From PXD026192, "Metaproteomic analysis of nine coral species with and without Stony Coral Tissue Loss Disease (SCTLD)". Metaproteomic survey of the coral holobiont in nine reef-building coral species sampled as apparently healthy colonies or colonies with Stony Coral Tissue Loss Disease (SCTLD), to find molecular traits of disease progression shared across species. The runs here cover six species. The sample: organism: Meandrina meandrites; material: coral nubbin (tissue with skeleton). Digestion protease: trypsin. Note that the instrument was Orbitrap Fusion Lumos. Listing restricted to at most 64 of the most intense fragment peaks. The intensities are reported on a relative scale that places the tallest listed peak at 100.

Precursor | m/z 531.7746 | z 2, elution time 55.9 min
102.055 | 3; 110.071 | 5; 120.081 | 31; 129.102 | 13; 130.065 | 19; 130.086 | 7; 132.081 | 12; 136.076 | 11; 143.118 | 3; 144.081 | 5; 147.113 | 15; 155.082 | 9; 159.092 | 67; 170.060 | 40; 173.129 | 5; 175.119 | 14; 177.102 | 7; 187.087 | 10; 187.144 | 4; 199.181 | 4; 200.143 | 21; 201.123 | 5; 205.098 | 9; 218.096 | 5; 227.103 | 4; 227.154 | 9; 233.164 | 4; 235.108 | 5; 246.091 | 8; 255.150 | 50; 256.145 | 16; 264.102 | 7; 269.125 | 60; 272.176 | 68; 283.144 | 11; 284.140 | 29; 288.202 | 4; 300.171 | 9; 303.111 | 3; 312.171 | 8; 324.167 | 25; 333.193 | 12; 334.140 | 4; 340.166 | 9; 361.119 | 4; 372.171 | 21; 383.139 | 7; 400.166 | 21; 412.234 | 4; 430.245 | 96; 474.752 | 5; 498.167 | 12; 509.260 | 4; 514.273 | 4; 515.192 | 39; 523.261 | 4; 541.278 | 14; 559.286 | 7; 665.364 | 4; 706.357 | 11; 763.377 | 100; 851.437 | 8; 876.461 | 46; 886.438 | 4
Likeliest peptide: WLGFEPWK
Match probability: 0.99
PTMs: none; Mass error: +1.1 ppm; Intensity explained: 53%; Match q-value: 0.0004; Order taken from the database: none
Peak annotations:
102.055 | 3 (imm E); 110.071 | 5 (n/a); 120.081 | 31 (imm F); 129.102 | 13 (y1-H2O); 130.065 | 19 (n/a); 130.086 | 7 (y1-NH3); 132.081 | 12 (n/a); 136.076 | 11 (n/a); 143.118 | 3 (n/a); 144.081 | 5 (n/a); 147.113 | 15 (y1); 155.082 | 9 (n/a); 159.092 | 67 (imm W); 170.060 | 40 (n/a); 173.129 | 5 (n/a); 175.119 | 14 (n/a); 177.102 | 7 (int. GF-CO); 187.087 | 10 (n/a); 187.144 | 4 (n/a); 199.181 | 4 (n/a); 200.143 | 21 (n/a); 201.123 | 5 (n/a); 205.098 | 9 (int. GF); 218.096 | 5 (n/a); 227.103 | 4 (int. EP); 227.154 | 9 (n/a); 233.164 | 4 (n/a); 235.108 | 5 (n/a); 246.091 | 8 (n/a); 255.150 | 50 (n/a); 256.145 | 16 (int. PW-CO); 264.102 | 7 (n/a); 269.125 | 60 (n/a); 272.176 | 68 (a2); 283.144 | 11 (n/a); 284.140 | 29 (int. PW); 288.202 | 4 (n/a); 300.171 | 9 (b2); 303.111 | 3 (n/a); 312.171 | 8 (n/a); 324.167 | 25 (n/a); 333.193 | 12 (y2); 334.140 | 4 (int. GFE); 340.166 | 9 (n/a); 361.119 | 4 (n/a); 372.171 | 21 (n/a); 383.139 | 7 (n/a); 400.166 | 21 (n/a); 412.234 | 4 (y3-H2O); 430.245 | 96 (y3); 474.752 | 5 (n/a); 498.167 | 12 (n/a); 509.260 | 4 (n/a); 514.273 | 4 (n/a); 515.192 | 39 (n/a); 523.261 | 4 (prec-NH3++); 541.278 | 14 (y4-H2O); 559.286 | 7 (y4); 665.364 | 4 (n/a); 706.357 | 11 (y5); 763.377 | 100 (y6); 851.437 | 8 (n/a); 876.461 | 46 (y7); 886.438 | 4 (n/a)